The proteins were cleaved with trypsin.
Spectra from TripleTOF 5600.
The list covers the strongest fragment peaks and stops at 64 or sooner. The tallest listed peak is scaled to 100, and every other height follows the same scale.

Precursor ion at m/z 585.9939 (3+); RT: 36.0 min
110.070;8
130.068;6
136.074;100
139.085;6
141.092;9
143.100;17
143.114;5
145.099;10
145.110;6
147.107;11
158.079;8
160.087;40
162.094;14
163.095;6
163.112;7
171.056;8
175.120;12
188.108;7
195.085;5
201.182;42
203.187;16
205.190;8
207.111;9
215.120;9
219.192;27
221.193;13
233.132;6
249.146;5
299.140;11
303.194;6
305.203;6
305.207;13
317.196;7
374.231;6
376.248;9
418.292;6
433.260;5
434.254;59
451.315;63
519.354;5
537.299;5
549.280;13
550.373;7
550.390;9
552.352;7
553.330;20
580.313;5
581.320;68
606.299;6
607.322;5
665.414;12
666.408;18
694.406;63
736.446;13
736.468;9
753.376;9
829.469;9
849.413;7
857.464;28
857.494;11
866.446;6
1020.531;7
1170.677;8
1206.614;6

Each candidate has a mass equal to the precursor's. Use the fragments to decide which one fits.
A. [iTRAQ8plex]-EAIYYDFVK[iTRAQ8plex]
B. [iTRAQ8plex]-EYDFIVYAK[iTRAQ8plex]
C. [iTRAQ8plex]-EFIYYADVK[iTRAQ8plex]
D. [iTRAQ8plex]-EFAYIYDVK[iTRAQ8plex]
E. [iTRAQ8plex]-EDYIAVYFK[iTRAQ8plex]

Select C ([iTRAQ8plex]-EFIYYADVK[iTRAQ8plex]). Matching b and y ions: 4 for A, 2 for B, 10 for C, 6 for D and 3 for E.

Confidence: almost certain, 99%
Assigned peaks: imm Y at 136.074, b1 at 434.254, y1 at 451.315, y2 at 550.390, a2 at 553.330, p-NH3^3+ at 580.313, b2 at 581.320, y3 at 665.414, a3 at 666.408, b3 at 694.406, y4 at 736.446, a4 at 829.469, b4 at 857.464, b5 at 1020.531, b7 at 1206.614